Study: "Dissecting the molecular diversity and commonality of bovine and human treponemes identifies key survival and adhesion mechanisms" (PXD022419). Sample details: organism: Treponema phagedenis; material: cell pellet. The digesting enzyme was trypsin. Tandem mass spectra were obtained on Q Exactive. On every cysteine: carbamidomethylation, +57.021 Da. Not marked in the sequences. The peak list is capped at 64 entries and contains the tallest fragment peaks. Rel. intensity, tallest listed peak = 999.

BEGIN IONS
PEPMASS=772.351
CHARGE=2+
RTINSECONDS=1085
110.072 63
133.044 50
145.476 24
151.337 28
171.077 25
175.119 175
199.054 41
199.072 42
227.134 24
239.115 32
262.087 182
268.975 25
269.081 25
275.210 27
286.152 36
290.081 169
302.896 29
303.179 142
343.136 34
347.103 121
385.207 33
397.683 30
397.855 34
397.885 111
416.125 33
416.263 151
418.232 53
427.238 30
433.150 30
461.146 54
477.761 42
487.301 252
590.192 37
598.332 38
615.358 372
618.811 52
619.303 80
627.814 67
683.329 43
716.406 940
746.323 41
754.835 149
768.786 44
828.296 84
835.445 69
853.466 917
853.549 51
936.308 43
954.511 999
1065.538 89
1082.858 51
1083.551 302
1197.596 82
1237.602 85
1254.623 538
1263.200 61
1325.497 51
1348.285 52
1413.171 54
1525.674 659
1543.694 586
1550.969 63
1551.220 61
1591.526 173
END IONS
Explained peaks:
175.119 → y1 +R
303.179 → y2 +Q
416.263 → y3 +L
487.301 → y4 +A
615.358 → y5 +Q
716.406 → y6 +T
853.466 → y7 +H
427.238 → y7++
954.511 → y8 +T
477.761 → y8++
1083.551 → y9 +E
1197.596 → y10 +N
1254.623 → y11 +G
627.814 → y11++
290.081 → b2 +CE
347.103 → b3 +G
461.146 → b4 +N
590.192 → b5 +E
828.296 → b7 +TH
286.152 → y2-NH3
598.332 → y5-NH3
418.232 → y7-H2O++
1065.538 → y9-H2O
1237.602 → y11-NH3
618.811 → y11-H2O++
619.303 → y11-NH3++
683.329 → y12-H2O++
133.044 → a1
262.087 → a2
433.150 → a4
1543.694 → prec
239.115 → int(TH)
110.072 → Imm-H
Call: CEGNETHTQALQR
Estimated probability: 0.99
Mods: only the fixed ones | Theoretical neutral mass: 1542.6845 Da | Cleavages seen: 11 of 12 | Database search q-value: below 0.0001 | Protein: 8-oxo-dGTP diphosphatase (FUT82_08470, A0A0B7GYF1) | Location: 37-49 | Residues whose order the peaks leave open: C1-E2